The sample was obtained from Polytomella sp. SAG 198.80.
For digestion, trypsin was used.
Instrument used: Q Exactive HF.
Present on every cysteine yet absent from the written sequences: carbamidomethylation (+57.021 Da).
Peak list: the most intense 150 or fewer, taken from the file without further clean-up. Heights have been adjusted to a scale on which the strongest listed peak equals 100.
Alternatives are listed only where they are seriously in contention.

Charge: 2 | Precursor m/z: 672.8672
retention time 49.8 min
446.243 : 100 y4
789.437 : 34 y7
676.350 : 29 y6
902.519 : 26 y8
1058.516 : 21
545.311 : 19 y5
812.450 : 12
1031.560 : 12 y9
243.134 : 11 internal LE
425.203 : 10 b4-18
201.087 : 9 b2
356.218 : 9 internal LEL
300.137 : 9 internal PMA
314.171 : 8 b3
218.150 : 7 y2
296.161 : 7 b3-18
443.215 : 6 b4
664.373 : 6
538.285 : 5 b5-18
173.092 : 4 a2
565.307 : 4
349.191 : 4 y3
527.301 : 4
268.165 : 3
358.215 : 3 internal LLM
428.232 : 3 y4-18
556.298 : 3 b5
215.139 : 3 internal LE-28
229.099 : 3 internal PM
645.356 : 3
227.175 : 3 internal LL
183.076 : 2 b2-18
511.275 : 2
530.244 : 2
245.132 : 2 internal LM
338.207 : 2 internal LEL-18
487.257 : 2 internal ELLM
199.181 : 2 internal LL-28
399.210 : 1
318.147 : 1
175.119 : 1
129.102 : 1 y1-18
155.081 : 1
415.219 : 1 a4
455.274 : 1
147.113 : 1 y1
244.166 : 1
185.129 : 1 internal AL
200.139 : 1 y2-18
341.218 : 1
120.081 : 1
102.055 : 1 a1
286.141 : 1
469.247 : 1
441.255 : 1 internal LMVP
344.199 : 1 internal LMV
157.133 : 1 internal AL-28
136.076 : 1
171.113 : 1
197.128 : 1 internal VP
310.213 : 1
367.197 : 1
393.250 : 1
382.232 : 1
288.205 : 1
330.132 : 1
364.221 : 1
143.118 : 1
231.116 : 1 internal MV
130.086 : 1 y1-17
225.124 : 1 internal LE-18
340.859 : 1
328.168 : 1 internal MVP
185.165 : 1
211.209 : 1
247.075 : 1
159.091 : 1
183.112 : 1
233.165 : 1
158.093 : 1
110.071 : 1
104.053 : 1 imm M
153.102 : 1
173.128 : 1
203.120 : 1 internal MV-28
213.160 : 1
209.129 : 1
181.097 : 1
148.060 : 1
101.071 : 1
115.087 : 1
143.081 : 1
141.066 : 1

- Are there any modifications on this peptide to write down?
  No reportable modification.

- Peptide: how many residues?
  Length: 12 residues.

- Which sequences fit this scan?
  EALELLMVPMAK
Confidence: 0.99

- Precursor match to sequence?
  From the calculated m/z, 672.8669, an error of +0.4 ppm follows.